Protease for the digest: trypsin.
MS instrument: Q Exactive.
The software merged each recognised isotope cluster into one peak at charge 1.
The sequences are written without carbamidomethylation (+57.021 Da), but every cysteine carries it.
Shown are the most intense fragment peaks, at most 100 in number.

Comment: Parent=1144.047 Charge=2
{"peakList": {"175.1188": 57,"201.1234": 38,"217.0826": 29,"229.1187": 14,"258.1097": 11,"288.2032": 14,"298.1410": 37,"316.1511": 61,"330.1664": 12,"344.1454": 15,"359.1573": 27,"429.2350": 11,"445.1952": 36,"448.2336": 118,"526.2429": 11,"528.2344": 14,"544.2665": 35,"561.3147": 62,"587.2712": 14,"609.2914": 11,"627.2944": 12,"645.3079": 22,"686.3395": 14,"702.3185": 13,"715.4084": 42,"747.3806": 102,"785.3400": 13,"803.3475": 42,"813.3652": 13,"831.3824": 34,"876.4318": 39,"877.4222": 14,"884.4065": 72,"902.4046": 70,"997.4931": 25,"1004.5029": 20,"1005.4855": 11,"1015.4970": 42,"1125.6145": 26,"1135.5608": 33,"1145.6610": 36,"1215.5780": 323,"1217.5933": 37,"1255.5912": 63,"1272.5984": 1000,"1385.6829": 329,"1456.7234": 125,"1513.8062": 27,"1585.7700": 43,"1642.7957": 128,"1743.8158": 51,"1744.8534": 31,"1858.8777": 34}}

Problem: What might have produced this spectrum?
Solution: VTDLDTGEALGPNQEGEICLR (very strong)

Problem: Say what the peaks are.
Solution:
y1 175.1188
b2 201.1234
internal TD 217.0826
internal DL 229.1187
internal QE 258.1097
y2 288.2032
b3-H2O 298.1410
b3 316.1511
internal TDL 330.1664
internal DLD 344.1454
internal TGEA 359.1573
b4 429.2350
internal TDLD 445.1952
y3 448.2336
b5-H2O 526.2429
b5 544.2665
y4 561.3147
b6-H2O 627.2944
b6 645.3079
y6 747.3806
b8-H2O 813.3652
b8 831.3824
y7 876.4318
b9-H2O 884.4065
b9 902.4046
b10-H2O 997.4931
b10 1015.4970
y10 1215.5780
y11-NH3 1255.5912
y11 1272.5984
y12 1385.6829
y13 1456.7234
y14 1585.7700
y15 1642.7957
y16 1743.8158
y17 1858.8777

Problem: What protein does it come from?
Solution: Luciferin 4-monooxygenase (NEMVEDRAFT_v1g114506, A7SDT0), residues 357 to 377 (shared; other genes: 1).

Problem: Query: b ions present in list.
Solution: b2, b3, b4, b5, b6, b8, b9 and b10.

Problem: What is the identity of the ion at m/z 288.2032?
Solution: The annotation at m/z 288.2032 is y2, which stands for the last 2 residues (LR), charge 1+.

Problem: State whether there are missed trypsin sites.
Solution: No site was missed.